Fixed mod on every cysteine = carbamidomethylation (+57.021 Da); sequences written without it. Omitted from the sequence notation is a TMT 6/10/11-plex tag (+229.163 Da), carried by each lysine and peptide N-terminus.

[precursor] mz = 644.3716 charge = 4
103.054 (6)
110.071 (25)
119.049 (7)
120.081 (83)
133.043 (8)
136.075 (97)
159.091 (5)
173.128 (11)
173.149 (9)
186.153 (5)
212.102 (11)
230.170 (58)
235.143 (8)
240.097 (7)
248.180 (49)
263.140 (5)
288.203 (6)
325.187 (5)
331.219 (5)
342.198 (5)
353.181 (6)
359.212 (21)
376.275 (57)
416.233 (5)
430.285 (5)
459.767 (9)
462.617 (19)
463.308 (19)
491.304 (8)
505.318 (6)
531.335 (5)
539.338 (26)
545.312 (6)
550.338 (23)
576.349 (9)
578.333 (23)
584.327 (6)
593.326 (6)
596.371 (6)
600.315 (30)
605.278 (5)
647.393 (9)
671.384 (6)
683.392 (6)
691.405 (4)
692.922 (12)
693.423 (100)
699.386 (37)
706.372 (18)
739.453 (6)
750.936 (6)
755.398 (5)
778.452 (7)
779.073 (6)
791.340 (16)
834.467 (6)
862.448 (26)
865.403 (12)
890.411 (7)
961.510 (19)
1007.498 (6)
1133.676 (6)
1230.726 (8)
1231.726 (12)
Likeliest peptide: EP(ox)QVYVLDPPKEELSK [moderate]
Measured neutral mass: 2573.457 Da
Ions assigned: {"immonium Y": 136.075, "whole tag": 230.170, "int(VY-CO)": 235.143, "int(VY)": 263.140, "a1": 331.219, "b1": 359.212, "y1": 376.275, "y8+++": 462.617, "y2": 463.308, "y6++": 596.371, "b3": 600.315, "y8++": 693.423, "b4": 699.386, "y9++": 750.936, "b5": 862.448, "b6": 961.510}

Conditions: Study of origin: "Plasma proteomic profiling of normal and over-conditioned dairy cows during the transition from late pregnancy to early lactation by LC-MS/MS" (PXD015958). The specimen is from Bos taurus. Recorded for this sample: strain: Holstein; material: blood plasma. The digestion used trypsin. Instrument used: Q Exactive Plus.